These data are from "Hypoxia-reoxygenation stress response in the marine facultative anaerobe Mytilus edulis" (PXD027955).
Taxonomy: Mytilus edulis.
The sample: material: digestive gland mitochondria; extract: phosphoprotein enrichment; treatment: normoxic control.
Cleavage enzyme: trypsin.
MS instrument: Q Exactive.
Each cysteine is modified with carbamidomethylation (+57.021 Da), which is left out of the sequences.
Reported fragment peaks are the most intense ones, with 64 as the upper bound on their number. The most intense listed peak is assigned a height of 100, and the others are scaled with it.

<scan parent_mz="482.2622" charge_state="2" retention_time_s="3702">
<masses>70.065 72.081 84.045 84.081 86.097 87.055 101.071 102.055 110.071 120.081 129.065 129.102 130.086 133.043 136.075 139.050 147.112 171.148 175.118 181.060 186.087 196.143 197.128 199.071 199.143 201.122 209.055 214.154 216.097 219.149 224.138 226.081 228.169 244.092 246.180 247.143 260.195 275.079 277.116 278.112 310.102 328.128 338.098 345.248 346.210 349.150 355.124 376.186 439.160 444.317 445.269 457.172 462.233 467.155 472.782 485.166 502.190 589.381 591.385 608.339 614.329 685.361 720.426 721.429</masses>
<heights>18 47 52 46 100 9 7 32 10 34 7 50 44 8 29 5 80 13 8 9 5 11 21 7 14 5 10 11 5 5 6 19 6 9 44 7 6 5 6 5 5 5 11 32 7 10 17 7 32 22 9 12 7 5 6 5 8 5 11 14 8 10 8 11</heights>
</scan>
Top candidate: ENEFVVVK
Posterior probability: 0.99
Modified residues: none
Molecular formula: C44H70N10O14
Calculated monoisotopic mass: 962.5073 Da
Mass error: +2.6 ppm
Explained intensity: 54%
Backbone bonds with an ion: 6 of 7
Organism: Mytilus edulis
Matched peaks:
147.112 → y1
246.180 → y2
345.248 → y3
444.317 → y4
591.385 → y5
720.426 → y6
244.092 → b2
129.102 → y1-H2O
130.086 → y1-NH3
228.169 → y2-H2O
226.081 → b2-H2O
355.124 → b3-H2O
502.190 → b4-H2O
102.055 → a1
216.097 → a2
346.210 → int. FVV
376.186 → int. EFV
72.081 → Imm-V
84.045 → Imm-E-H2O
84.081 → Imm-K-NH3
87.055 → Imm-N
120.081 → Imm-F